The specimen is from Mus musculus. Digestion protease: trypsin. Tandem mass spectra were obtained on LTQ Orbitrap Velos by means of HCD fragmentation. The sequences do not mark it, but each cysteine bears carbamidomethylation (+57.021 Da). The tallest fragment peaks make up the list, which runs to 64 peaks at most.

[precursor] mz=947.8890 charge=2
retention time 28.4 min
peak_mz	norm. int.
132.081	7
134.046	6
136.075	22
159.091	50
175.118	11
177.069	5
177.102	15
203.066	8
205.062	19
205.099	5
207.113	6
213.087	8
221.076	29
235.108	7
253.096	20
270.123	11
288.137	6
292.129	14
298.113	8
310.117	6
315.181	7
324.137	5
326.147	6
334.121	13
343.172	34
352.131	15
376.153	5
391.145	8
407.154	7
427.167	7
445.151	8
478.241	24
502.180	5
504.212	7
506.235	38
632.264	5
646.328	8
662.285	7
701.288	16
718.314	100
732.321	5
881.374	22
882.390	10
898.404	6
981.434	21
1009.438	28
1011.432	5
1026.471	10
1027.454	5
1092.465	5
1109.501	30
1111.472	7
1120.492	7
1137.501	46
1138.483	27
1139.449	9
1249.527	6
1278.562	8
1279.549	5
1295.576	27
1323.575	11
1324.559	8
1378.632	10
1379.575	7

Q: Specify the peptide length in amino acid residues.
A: A total of 15 residues.

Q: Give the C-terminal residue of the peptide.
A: Aspartate, i.e. D.

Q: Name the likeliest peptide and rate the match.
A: RGEYPDYQQWM[+15.9949]GFSD
Confidence: almost certain, 99%

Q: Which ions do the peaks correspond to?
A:
m/z 134.05: y1
m/z 221.08: y2
m/z 343.17: b3
m/z 506.24: b4
m/z 718.31: b6
m/z 881.37: b7
m/z 1009.44: b8
m/z 1137.50: b9
m/z 1323.58: b10
m/z 662.29: b10++
m/z 203.07: y2-H2O
m/z 407.15: y4-H2O
m/z 326.15: b3-NH3
m/z 701.29: b6-NH3
m/z 315.18: a3
m/z 478.24: a4
m/z 1109.50: a9
m/z 1295.58: a10
m/z 177.10: GF-CO internal
m/z 205.10: GF internal
m/z 207.11: FS-CO internal
m/z 213.09: PD internal
m/z 235.11: FS internal
m/z 292.13: YQ internal
m/z 334.12: WM[+15.9949] internal
m/z 352.13: M[+15.9949]GF internal
m/z 376.15: YPD internal
m/z 391.15: WM[+15.9949]G internal
m/z 504.21: PDYQ internal
m/z 632.26: PDYQQ internal
m/z 136.08: immonium Y
m/z 159.09: immonium W

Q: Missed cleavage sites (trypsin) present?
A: 1 missed: after R1.

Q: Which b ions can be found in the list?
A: b3, b4, b6, b7, b8, b9 and b10.

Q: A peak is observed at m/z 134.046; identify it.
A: The annotation at m/z 134.046 is y1, which stands for the last residue (D), charge 1+.

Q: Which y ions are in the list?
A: y1 and y2.